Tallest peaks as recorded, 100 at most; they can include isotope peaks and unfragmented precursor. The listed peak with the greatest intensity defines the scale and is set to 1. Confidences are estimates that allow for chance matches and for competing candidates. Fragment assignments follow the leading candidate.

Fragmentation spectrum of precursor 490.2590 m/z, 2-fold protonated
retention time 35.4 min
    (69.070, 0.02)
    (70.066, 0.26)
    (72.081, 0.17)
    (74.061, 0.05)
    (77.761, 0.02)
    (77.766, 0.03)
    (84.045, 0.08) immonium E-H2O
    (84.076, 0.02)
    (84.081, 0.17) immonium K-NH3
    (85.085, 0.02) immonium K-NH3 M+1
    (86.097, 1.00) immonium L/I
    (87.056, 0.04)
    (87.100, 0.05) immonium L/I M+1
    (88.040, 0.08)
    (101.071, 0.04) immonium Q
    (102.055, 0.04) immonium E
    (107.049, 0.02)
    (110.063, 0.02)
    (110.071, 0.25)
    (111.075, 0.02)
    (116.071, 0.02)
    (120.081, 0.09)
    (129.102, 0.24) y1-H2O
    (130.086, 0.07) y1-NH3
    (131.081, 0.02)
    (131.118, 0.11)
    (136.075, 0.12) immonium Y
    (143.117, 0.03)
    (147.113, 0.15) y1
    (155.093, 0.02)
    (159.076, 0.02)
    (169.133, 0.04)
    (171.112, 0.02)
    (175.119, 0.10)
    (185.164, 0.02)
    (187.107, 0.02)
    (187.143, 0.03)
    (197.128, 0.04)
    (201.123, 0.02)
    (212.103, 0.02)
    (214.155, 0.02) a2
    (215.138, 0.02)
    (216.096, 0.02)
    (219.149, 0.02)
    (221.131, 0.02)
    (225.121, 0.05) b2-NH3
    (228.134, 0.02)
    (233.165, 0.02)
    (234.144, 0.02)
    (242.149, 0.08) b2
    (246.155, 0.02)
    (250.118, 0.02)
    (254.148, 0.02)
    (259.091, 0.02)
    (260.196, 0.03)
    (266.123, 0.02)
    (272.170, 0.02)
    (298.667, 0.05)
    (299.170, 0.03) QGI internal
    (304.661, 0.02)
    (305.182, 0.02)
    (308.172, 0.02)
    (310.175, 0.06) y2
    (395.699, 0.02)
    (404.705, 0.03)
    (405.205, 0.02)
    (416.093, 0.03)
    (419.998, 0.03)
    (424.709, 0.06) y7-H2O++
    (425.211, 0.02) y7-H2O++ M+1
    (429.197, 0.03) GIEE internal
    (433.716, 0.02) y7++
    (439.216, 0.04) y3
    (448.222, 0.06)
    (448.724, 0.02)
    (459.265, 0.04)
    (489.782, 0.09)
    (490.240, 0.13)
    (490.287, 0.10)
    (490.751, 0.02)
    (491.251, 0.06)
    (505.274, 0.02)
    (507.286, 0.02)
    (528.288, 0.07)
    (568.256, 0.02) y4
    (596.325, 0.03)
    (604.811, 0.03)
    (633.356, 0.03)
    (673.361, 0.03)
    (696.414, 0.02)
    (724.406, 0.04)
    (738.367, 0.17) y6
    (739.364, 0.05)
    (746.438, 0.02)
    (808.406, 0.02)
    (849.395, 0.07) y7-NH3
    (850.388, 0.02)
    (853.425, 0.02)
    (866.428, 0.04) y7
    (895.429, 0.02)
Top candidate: IQGIEEYK
Match confidence: 0.99
Also possible: -
Modified residues: none
Formula: C44H70N10O15
Calculated mass: 978.5022 Da
Error: +1.3 ppm
Bonds covered: 6 of 7
Taxon: Homo sapiens
Observed mass: 978.503 Da
Residues the ladder does not order: G3-I4

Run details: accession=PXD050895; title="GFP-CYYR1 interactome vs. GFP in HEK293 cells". The sample analysed here came from Homo sapiens. Sample details: strain: HEK293; material: cell lysate; extract: GFP-Trap affinity pull-down. Protease: trypsin. Fragmentation by HCD; spectra measured on Q Exactive HF-X.